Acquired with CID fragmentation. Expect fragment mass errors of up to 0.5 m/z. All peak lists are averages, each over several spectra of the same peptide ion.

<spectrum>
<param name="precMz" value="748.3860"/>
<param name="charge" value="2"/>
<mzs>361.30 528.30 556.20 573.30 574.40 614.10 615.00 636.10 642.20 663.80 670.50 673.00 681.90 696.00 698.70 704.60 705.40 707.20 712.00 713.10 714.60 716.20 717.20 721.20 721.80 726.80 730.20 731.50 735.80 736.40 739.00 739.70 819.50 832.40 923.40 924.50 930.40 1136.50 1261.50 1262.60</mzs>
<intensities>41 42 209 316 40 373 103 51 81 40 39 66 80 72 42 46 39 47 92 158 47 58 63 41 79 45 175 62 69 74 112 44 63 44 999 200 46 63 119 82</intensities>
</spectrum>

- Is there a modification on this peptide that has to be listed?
  Yes, record oxidation on M3 and oxidation on M11.

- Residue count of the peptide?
  Its length is 13 residues.

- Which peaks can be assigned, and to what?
  713.10 is y6 | 923.40 is y8 +PL | 1136.50 is y10 +NV | 642.20 is y11²⁺ +M(ox) | 698.70 is y12²⁺ +I | 573.30 is b5 | 930.40 is b8 +PLF | 1262.60 is b11 +QGM(ox) | 556.20 is b5-NH3 | 739.00 is precursor-H2O²⁺ | 574.40 is b5 13C | 924.50 is y8 13C

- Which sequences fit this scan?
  {"VIM(ox)NVPLFQGM(ox)SK": 0.99}